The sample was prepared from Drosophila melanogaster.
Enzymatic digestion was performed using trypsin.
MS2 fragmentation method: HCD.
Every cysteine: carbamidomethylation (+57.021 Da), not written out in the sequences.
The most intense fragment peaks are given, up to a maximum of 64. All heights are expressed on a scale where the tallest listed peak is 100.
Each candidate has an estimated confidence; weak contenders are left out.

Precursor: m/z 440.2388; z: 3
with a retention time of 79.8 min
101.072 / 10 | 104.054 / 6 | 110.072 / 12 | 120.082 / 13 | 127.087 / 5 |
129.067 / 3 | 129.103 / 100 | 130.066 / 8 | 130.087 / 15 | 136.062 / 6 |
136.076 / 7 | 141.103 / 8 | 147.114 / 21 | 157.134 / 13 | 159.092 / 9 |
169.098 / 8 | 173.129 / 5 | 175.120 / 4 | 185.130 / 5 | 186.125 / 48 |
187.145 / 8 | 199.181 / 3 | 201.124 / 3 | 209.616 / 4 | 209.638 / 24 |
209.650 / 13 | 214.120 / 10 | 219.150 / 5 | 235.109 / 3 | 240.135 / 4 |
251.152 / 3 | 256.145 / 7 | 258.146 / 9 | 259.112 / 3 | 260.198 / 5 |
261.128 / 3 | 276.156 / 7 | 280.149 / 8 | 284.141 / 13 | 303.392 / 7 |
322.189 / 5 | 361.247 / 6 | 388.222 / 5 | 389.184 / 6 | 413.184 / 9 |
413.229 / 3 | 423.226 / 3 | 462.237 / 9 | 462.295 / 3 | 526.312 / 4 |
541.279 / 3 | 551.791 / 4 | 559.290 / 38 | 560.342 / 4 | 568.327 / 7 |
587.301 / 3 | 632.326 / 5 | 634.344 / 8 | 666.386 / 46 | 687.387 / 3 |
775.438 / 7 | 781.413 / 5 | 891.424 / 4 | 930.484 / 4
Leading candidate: KM[Oxidation]LGWKPWEK (firm, 99%)
Modified residues: oxidation on M2 | Molecular formula: C63H95N15O14S | Precursor mass error: +3.2 ppm | Share of listed intensity explained: 40% | Backbone bonds with an ion: 6 of 9 | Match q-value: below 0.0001 | Precursor neutral mass: 1317.695 Da | Stretches of unproven order: K1-L3, G4-W5
Assigned peaks: imm M at 104.05 | y1-H2O at 129.10 | y1-NH3 at 130.09 | y1 at 147.11 | imm W at 159.09 | y2-H2O at 258.15 | b2-NH3 at 259.11 | y2 at 276.16 | y4++ at 280.15 | int PWE at 413.18 | y3 at 462.24 | y4-H2O at 541.28 | y4 at 559.29 | b5-CH4SO at 568.33 | b5 at 632.33 | y5 at 687.39 | y7 at 930.48